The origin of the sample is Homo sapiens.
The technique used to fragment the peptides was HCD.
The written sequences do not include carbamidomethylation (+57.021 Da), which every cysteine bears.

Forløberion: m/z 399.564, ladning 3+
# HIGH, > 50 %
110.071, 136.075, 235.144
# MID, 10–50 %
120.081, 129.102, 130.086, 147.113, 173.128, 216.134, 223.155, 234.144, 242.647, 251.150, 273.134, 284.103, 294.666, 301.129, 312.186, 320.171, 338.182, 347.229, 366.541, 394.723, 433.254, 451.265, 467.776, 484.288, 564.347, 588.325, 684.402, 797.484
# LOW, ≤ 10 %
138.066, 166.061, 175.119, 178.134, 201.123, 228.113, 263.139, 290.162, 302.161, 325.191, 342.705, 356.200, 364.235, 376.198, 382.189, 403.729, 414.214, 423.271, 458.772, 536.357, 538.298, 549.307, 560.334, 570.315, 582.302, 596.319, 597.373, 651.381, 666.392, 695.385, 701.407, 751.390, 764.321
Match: VYHLSIHISK (very strong, 99%)
Modifications: none
Molecular formula: C56H89N15O14
Theoretical neutral mass: 1195.6713 Da
Bonds covered: 9 of 9
Protein match: PITH domain-containing protein 1 (PITHD1, Q9GZP4)
Neutral mass: 1195.670 Da
Matched peaks:
* 110.071 = imm. H
* 129.102 = y1-H2O
* 130.086 = y1-NH3
* 136.075 = imm. Y
* 147.113 = y1
* 173.128 = LS-CO internal
* 201.123 = LS internal
* 216.134 = y2-H2O
* 223.155 = HL-CO internal
* 234.144 = y2
* 235.144 = a2
* 242.647 = y4++
* 251.150 = HL internal
* 263.139 = b2
* 273.134 = YH-CO internal
* 301.129 = YH internal
* 312.186 = y8+++
* 320.171 = HLS-H2O internal
* 338.182 = HLS internal
* 342.705 = y6++
* 347.229 = y3
* 364.235 = IHI internal
* 366.541 = y9+++
* 382.189 = b3-H2O
* 414.214 = YHL internal
* 451.265 = HLSI internal
* 458.772 = y8-H2O++
* 467.776 = y8++
* 484.288 = y4
* 549.307 = y9++
* 582.302 = b5-H2O
* 597.373 = y5
* 666.392 = y6-H2O
* 684.402 = y6
* 695.385 = b6-H2O
* 797.484 = y7